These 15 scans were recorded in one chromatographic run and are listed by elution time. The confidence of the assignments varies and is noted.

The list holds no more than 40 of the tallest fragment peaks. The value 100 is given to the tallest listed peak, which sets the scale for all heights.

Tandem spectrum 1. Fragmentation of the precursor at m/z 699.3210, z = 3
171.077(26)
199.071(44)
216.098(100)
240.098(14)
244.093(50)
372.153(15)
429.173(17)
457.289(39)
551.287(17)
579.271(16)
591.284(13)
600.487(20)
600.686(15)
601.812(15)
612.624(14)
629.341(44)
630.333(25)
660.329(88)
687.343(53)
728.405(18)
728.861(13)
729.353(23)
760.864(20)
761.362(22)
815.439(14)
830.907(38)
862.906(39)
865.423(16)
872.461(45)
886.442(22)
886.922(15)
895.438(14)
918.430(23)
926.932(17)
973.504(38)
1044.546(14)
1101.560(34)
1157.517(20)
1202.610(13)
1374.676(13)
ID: (+57.02)-GEQGFM(+15.99)GNTGATGSVGDRGPK
Estimated probability: 70%
Measured neutral mass: 2094.941 Da
Matched peaks: a2 = 216.098, y15++ = 687.343, b2 = 244.093, y9 = 872.461, y6 = 629.341, y18++ = 862.906, y4 = 457.289, y10 = 973.504, y18-CH4SO++ = 830.907, y12 = 1101.560, y19-NH3++ = 918.430, y16++ iso1 = 761.362, y16++ = 760.864, y7 = 728.405, y19++ = 926.932, y12++ = 551.287, b4 = 429.173, b3 = 372.153, y13++ = 601.812, y11 = 1044.546, y8 = 815.439, y16-CH4SO++ = 728.861, y13 = 1202.610

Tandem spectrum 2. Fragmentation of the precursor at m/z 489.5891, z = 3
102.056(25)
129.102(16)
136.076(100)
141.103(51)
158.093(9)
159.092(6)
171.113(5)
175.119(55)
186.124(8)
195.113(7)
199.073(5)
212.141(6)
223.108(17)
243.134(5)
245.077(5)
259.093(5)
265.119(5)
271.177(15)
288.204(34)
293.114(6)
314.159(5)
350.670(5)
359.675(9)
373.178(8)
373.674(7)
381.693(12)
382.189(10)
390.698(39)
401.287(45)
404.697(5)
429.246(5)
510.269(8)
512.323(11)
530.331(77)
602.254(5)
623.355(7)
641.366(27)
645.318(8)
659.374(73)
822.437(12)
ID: (+57.02)-KKDESYEELLR
Estimated probability: 70%
Measured neutral mass: 1465.745 Da
Matched peaks: imm(Y) = 136.076, y4 = 530.331, y5 = 659.374, y1 = 175.119, y3 = 401.287, y2 = 288.204, y5-H2O = 641.366, imm(E) = 102.056, y2-NH3 = 271.177, y6 = 822.437, y4-H2O = 512.323, y1-NH3 = 158.093, b5 = 645.318, b1 = 186.124, int(YE) = 293.114, int(EE) = 259.093, int(EL) = 243.134, int(DE) = 245.077, b6++ = 404.697, int(YE-CO) = 265.119, b3 = 429.246, b5-H2O++ = 314.159

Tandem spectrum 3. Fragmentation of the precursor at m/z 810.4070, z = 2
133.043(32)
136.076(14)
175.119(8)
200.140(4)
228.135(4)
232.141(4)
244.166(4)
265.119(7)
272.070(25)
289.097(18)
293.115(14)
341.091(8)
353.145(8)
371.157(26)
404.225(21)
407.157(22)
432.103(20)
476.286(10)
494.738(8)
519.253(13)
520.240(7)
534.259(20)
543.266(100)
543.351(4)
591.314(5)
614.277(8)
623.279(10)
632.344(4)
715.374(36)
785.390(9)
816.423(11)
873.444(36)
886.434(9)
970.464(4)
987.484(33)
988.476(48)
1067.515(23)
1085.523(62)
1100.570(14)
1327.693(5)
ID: YENLITTH(+57.02)DSTIR
Estimated probability: 75%
Measured neutral mass: 1618.799 Da
Matched peaks: y8 = 987.484, b3 = 407.157, y9 = 1100.570, b2 = 293.115, imm(Y) = 136.076, y4 = 476.286, y7 = 886.434, y6 = 785.390, y1 = 175.119, b4 = 520.240, a2 = 265.119, y11 = 1327.693, y5 = 591.314, y8-NH3 = 970.464

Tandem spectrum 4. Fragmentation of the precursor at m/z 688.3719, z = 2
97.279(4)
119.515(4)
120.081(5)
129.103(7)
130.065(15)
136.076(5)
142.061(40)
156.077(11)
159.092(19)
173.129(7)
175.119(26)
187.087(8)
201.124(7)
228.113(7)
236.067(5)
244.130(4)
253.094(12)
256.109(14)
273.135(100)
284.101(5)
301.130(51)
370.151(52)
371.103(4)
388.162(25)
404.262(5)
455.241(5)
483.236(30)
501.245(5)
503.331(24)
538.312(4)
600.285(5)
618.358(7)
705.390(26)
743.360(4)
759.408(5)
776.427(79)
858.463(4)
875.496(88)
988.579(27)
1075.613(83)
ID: (+57.02)-GWSIVASDVTKR
Estimated probability: 65%
Measured neutral mass: 1374.729 Da
Matched peaks: a2 = 273.135, y8 = 875.496, y10 = 1075.613, y7 = 776.427, b3-H2O = 370.151, b2 = 301.130, b4-H2O = 483.236, y9 = 988.579, y1 = 175.119, y6 = 705.390, b3 = 388.162, y4 = 503.331, imm(W) = 159.092, y5 = 618.358, int(SI) = 201.124, int(SI-CO) = 173.129, y3 = 404.262, b4 = 501.245, y7-NH3 = 759.408, y8-NH3 = 858.463, y10++ = 538.312

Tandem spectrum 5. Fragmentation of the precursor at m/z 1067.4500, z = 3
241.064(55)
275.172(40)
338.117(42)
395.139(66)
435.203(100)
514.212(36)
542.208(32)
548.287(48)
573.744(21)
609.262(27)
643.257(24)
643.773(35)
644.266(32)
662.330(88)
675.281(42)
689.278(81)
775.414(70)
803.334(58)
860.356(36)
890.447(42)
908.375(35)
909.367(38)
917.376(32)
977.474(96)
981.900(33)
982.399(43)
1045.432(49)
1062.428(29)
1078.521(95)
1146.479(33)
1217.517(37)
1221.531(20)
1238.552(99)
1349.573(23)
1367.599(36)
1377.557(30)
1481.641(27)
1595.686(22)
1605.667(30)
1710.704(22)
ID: C(+39.99)PPGFTQHHTAC(+57.02)IDNNEC(+57.02)TSDINLC(+57.02)GAK
Estimated probability: 75%
Measured neutral mass: 3199.328 Da
Matched peaks: y4 = 435.203, y11 = 1238.552, y9 = 977.474, y10 = 1078.521, y6 = 662.330, b12++ = 689.278, y7 = 775.414, b4 = 395.139, b14++ = 803.334, b2 = 241.064, b9 = 1045.432, y5 = 548.287, b17++ iso1 = 982.399, y8 = 890.447, b3 = 338.117, y3 = 275.172, b11 = 1217.517, y12 = 1367.599, b9-H2O++ = 514.212, b15++ = 860.356, b8 = 908.375, b17++ = 981.900, b10 = 1146.479, b5 = 542.208, b16++ = 917.376, b12 = 1377.557, b14 = 1605.667, y13 = 1481.641, b11++ = 609.262, b6 = 643.257, y12-H2O = 1349.573, y15 = 1710.704, y14 = 1595.686, b10++ = 573.744, y11-NH3 = 1221.531

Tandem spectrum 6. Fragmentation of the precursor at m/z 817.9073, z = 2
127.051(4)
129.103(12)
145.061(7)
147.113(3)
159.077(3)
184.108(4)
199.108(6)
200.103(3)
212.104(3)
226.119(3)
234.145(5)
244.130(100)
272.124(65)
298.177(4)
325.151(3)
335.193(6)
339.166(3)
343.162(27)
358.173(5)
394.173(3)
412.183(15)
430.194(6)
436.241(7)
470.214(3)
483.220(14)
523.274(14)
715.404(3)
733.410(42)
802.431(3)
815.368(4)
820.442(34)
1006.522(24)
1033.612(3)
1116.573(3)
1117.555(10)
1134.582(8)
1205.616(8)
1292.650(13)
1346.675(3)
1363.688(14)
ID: (+57.02)-DVASAQWSPLSTTSK
Estimated probability: 65%
Measured neutral mass: 1633.800 Da
Matched peaks: a2 = 244.130, b2 = 272.124, y7 = 733.410, y8 = 820.442, b3 = 343.162, y9 = 1006.522, b4-H2O = 412.183, y5 = 523.274, y13 = 1363.688, b5-H2O = 483.220, y12 = 1292.650, y1-H2O = 129.103, y10-NH3 = 1117.555, y10 = 1134.582, y11 = 1205.616, y4 = 436.241, a1 = 145.061, y3 = 335.193, b4 = 430.194, int(ASAQ) = 358.173, y2 = 234.145, b7 = 815.368, int(SPL) = 298.177, int(AQ) = 200.103, b3-H2O = 325.151, int(AS) = 159.077, y7-H2O = 715.404, y10-H2O = 1116.573, y1 = 147.113, y8-H2O = 802.431

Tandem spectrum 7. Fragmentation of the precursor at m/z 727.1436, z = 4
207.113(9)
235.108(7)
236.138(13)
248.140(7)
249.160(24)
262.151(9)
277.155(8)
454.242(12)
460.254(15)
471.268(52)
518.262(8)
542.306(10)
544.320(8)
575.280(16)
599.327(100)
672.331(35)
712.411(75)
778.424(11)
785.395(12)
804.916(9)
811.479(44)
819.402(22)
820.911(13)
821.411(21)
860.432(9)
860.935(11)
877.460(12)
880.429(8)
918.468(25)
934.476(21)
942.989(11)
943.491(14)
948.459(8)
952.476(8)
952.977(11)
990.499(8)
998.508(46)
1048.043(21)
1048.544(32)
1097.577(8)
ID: YLNSFSHVGTGIVH(+57.02)AINQVVLGAPAGAR
Estimated probability: 30%
Other possibilities: YLNSFSH(+57.02)VGTGIVHAINQVVLGAPAGAR (confidence 5%)
Measured neutral mass: 2904.545 Da
Matched peaks (first sequence): y7 = 599.327, y8 = 712.411, y5 = 471.268, b18++ = 998.508, y9 = 811.479, b19++ iso1 = 1048.544, a2 = 249.160, b17++ = 934.476, b15++ iso1 = 821.411, b19++ = 1048.043, y5++ = 236.138, b15++ = 820.911, b16++ = 877.460, y5-NH3 = 454.242, b14++ = 785.395, y6 = 542.306, int(SF-CO) = 207.113, b8 = 948.459, b2 = 277.155, b20++ = 1097.577, int(SF) = 235.108

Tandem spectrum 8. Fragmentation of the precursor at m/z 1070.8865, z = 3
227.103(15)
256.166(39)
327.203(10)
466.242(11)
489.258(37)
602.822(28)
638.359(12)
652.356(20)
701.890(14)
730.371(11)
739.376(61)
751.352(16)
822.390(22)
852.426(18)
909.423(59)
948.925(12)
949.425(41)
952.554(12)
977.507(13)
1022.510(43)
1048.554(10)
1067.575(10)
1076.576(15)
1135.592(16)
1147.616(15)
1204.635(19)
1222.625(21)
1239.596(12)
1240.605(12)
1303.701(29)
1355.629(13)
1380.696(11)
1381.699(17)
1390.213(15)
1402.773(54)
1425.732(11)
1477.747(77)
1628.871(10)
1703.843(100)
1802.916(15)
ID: unassigned
Measured neutral mass: 3209.638 Da

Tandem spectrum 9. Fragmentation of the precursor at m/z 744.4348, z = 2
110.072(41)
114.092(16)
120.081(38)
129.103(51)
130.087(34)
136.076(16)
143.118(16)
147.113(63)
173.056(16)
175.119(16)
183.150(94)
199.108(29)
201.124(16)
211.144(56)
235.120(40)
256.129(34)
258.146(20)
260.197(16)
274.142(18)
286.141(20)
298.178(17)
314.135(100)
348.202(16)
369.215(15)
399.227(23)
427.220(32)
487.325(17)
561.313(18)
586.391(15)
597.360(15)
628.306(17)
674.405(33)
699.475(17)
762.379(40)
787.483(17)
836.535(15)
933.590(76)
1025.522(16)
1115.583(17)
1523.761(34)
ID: (+27.99)-IGDLQPHIVNLLK
Estimated probability: 85%
Mods: formylation on the N-terminus | Precursor error: +2.9 ppm | Measured neutral mass: 1486.855 Da
Matched peaks: b3 = 314.135, y8 = 933.590, y1 = 147.113, y1-H2O = 129.103, imm(H) = 110.072, int(PH) = 235.120, y1-NH3 = 130.087, b4 = 427.220, b2 = 199.108, a4 = 399.227, a3 = 286.141, int(PHIVN) = 561.313, b10 = 1115.583, y6 = 699.475, y4 = 487.325, int(GD) = 173.056, int(PHI) = 348.202, y2 = 260.197, a1 = 114.092, y5 = 586.391, y7 = 836.535

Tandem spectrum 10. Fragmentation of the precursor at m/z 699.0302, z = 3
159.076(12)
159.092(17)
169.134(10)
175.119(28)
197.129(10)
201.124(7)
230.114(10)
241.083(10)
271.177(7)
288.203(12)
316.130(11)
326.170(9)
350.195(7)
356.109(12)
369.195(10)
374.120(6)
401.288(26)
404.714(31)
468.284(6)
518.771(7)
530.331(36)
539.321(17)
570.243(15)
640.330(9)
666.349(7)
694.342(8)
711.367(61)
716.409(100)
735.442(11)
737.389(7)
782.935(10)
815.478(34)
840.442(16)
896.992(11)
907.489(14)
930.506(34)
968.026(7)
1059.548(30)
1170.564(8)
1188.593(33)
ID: (+57.02)-DPKLEAPVEEDVWEILR
Estimated probability: 70%
Measured neutral mass: 2094.069 Da
Matched peaks: y5 = 716.409, b6 = 711.367, y4 = 530.331, y7 = 930.506, y6 = 815.478, y9 = 1188.593, b7++ = 404.714, y8 = 1059.548, y1 = 175.119, y3 = 401.288, imm(W) = 159.092, int(PKLEA) = 539.321, y14-H2O++ = 840.442, int(PVEED) = 570.243, b8 = 907.489, y2 = 288.203, int(EED-H2O) = 356.109, int(WE) = 316.130, int(PV) = 197.129, int(PV-CO) = 169.134, int(PVE) = 326.170, b5 = 640.330, b6-NH3 = 694.342, y2-NH3 = 271.177, y5-NH3++ = 350.195, b9++ = 518.771, int(PKLE) = 468.284, int(EED) = 374.120

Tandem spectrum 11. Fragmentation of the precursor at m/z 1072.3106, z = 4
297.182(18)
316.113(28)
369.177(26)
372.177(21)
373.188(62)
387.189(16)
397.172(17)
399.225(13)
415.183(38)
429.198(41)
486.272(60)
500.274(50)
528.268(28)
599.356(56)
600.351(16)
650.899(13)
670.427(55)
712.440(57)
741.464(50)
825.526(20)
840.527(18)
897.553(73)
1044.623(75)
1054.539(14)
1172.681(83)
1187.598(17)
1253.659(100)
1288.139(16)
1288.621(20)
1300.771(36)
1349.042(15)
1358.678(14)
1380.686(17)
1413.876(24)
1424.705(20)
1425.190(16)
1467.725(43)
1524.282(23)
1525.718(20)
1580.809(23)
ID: IEEGVPQFLILISSGKSDDEVDDS(+27.99)AAELKQFGVAPLTIAR
Estimated probability: 15%
Other possibilities: IEEGVPQFLILISSGKS(+27.99)DDEVDDSAAELKQFGVAPLTIAR (confidence 15%)
Measured neutral mass: 4285.213 Da
Matched peaks (first sequence): y35+++ = 1253.659, y11 = 1172.681, y10 = 1044.623, y9 = 897.553, int(PQF) = 373.188, int(PQFL) = 486.272, int(PQFLIL) = 712.440, int(PQFLI) = 599.356, y6 = 670.427, y7 = 741.464, a5 = 500.274, y28++ = 1467.725, b4 = 429.198, int(EEGV) = 415.183, y12 = 1300.771, int(EEG) = 316.113, b5 = 528.268, y13 = 1413.876, y29++ = 1524.282, y30++ = 1580.809, b3 = 372.177, y8 = 840.527, y26++ = 1380.686, y24++ = 1288.139, y12++ = 650.899

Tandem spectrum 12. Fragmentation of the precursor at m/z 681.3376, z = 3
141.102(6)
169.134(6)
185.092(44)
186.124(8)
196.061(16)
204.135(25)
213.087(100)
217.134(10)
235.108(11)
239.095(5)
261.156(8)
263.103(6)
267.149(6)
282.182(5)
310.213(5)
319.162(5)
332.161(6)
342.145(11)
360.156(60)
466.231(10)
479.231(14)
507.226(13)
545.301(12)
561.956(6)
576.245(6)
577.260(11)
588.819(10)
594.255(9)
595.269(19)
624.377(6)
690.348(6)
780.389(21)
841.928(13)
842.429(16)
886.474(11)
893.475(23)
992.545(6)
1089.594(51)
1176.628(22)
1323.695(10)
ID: DPFPDFFSPVLK(+57.02)EFDGK
Estimated probability: 75%
Measured neutral mass: 2040.991 Da
Matched peaks: b2 = 213.087, b3 = 360.156, y9 = 1089.594, a2 = 185.092, y2 = 204.135, y7 = 893.475, y10 = 1176.628, y6 = 780.389, y5 = 595.269, y14++ iso1 = 842.429, int(FFSP) = 479.231, int(FPDF) = 507.226, y14++ = 841.928, y9++ = 545.301, int(FS) = 235.108, y5-H2O = 577.260, b3-H2O = 342.145, y11 = 1323.695, y10++ = 588.819, y4 = 466.231, int(PDFFS) = 594.255, y2-H2O = 186.124, int(DF) = 263.103, y8 = 992.545, int(PVLK(+57.02)E) = 624.377, a3 = 332.161, y3 = 319.162, int(PVL) = 310.213

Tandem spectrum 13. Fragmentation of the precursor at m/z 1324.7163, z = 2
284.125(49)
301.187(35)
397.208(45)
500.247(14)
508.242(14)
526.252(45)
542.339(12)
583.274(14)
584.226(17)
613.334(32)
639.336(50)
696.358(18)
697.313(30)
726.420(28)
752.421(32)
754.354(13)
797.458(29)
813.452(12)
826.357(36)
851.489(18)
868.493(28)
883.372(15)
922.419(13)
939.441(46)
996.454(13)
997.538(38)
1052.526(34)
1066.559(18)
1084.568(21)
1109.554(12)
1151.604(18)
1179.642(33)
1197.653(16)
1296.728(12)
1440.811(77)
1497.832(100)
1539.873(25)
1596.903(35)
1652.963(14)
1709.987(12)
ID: NADPGELELIVPSPAFILAAESLPK(+57.02)
Estimated probability: 25%
Other possibilities: NADPGELELIVPSPAFILAAE(+57.02)SLPK (confidence 5%)
Measured neutral mass: 2647.418 Da
Matched peaks (first sequence): y14 = 1497.832, int(PGELEL) = 639.336, int(ADP) = 284.125, b9 = 939.441, int(PGEL) = 397.208, int(PGELE) = 526.252, b8 = 826.357, y15 = 1596.903, y2 = 301.187, b10 = 1052.526, int(PSPAFI) = 613.334, b7 = 697.313, b11 = 1151.604, b6 = 584.226, int(PSPAF) = 500.247, b9-NH3 = 922.419, y12-NH3 = 1296.728, y16 = 1709.987

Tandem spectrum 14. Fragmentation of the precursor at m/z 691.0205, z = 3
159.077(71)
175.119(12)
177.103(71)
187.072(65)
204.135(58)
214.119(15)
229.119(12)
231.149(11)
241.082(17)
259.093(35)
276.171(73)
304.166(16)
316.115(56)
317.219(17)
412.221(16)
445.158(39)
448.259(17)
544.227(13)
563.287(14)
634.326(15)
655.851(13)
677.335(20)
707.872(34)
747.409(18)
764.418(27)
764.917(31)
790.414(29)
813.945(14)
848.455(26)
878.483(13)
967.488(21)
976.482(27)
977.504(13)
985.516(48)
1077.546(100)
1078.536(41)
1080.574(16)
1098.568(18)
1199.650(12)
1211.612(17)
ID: no reliable match
Measured neutral mass: 2070.040 Da

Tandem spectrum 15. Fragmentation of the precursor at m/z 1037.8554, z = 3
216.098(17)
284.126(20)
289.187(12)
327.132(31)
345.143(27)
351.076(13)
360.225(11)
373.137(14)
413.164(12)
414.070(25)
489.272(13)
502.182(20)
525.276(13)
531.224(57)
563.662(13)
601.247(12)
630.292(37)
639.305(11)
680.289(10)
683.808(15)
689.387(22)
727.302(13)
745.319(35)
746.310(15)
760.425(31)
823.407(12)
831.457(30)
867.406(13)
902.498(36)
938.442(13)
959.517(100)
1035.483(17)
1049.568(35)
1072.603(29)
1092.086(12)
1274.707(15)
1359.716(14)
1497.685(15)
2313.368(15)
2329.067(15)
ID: (+57.02)-GTEWVDPEDPTVIAETELLGAAASIEAAAK
Estimated probability: 40%
Measured neutral mass: 3110.544 Da
Matched peaks: y11 = 959.517, b4 = 531.224, b5 = 630.292, y10 = 902.498, b6 = 745.319, y8 = 760.425, b3-H2O = 327.132, y9 = 831.457, y12 = 1072.603, b3 = 345.143, y7 = 689.387, b2 = 216.098, b6-H2O = 727.302, y5 = 489.272, y3 = 289.187, y4 = 360.225, int(PEDPTV) = 639.305

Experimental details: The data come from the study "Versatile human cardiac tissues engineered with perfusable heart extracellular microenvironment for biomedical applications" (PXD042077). Sample organism: Sus scrofa domesticus. Sample details: material: decellularized heart extracellular matrix hydrogel. The digest was prepared with trypsin. Instrument: Q Exactive HF (fragmentation by HCD).